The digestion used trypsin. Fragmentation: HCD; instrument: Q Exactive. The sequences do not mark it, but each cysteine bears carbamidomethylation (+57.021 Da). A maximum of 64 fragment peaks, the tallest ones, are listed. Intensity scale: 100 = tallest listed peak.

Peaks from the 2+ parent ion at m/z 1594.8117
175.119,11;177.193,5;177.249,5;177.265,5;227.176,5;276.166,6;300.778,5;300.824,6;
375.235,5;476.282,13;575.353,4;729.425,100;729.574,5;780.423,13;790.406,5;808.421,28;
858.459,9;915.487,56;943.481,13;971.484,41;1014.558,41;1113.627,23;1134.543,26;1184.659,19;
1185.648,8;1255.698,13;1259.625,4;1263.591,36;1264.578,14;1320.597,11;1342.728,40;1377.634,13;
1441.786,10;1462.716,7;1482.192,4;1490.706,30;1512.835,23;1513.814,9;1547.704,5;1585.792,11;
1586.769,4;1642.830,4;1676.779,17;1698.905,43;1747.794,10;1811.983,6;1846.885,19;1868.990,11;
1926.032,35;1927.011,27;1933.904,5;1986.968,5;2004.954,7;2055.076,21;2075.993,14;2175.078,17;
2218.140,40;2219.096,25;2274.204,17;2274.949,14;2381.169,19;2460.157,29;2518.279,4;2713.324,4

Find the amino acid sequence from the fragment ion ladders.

A precursor at m/z 1594.8117 with charge 2+ means a neutral mass of 3187.609 Da.

y ladder, starting at 19.018 for water plus a proton, read from the C-terminus:
y1 175.119: +156.101 = R
y2 276.166: +101.047 = T
y3 375.235: +99.069 = V
y4 476.282: +101.047 = T
y5 575.353: +99.071 = V
y7 729.425: +154.072 = a gap, perhaps G + P
y8 858.459: +129.034 = E
y9 915.487: +57.028 = G
y10 1014.558: +99.071 = V
y11 1113.627: +99.069 = V
y12 1184.659: +71.032 = A
y13 1255.698: +71.039 = A
y14 1342.728: +87.030 = S
y15 1441.786: +99.058 = V
y16 1512.835: +71.049 = A
y 1698.905: +186.070 = a gap, perhaps W, or A + D, or E + G
y 1811.983: +113.078 = L/I
y 1868.990: +57.007 = G
y 2381.169: +512.179 = residues left unassigned
Last y -> MH+ (whole peptide): 807.45 = residues left unassigned

b series from the N-terminal end, starting value H+ (1.007):
b2 227.176: +226.169 = tentatively L/I + L/I
b 808.421: +581.245 = residues left unassigned
b 971.484: +163.063 = Y
b 1134.543: +163.059 = Y
b 1263.591: +129.048 = E
b 1320.597: +57.006 = G
b 1377.634: +57.037 = G
b 1490.706: +113.072 = L/I
b 1676.779: +186.073 = a gap, perhaps W, or A + D, or E + G
b 1846.885: +170.106 = a gap, perhaps A + V, or G + L/I
b 1933.904: +87.019 = S
b 2004.954: +71.050 = A
b 2075.993: +71.039 = A
b 2175.078: +99.085 = V

From these steps alone: [gap 226.169][gap 581.245]YYEGGL[gap 186.073]AVSAAVVGE[gap 154.072]VTVTR. L is written for L/I.

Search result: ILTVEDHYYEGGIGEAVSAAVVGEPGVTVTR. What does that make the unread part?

226.169: IL, 226.168 by calculation
581.245: TVEDH, 581.245 by calculation
186.073: GE, 186.064 by calculation
154.072: PG, 154.074 by calculation
Peptide mass: 3187.604 Da (calculated).

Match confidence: confident, 99%
Fragment ions: 175.12 [y1], 227.18 [b2], 276.17 [y2], 375.24 [y3], 476.28 [y4], 575.35 [y5], 729.43 [y7], 780.42 [a7], 790.41 [b7-H2O], 808.42 [b7], 858.46 [y8], 915.49 [y9], 943.48 [a8], 971.48 [b8], 1014.56 [y10], 1113.63 [y11], 1134.54 [b9], 1184.66 [y12], 1255.70 [y13], 1259.63 [y25²⁺], 1263.59 [b10], 1320.60 [b11], 1342.73 [y14], 1377.63 [b12], 1441.79 [y15], 1462.72 [a13], 1490.71 [b13], 1512.84 [y16], 1585.79 [precursor-H2O²⁺], 1676.78 [b15], 1698.91 [y18], 1747.79 [b16], 1811.98 [y19], 1846.89 [b17], 1868.99 [y20], 1926.03 [y21], 1933.90 [b18], 1986.97 [b19-H2O], 2004.95 [b19], 2055.08 [y22], 2075.99 [b20], 2175.08 [b21], 2218.14 [y23], 2381.17 [y24], 2460.16 [b24], 2518.28 [y25], 2713.32 [b27]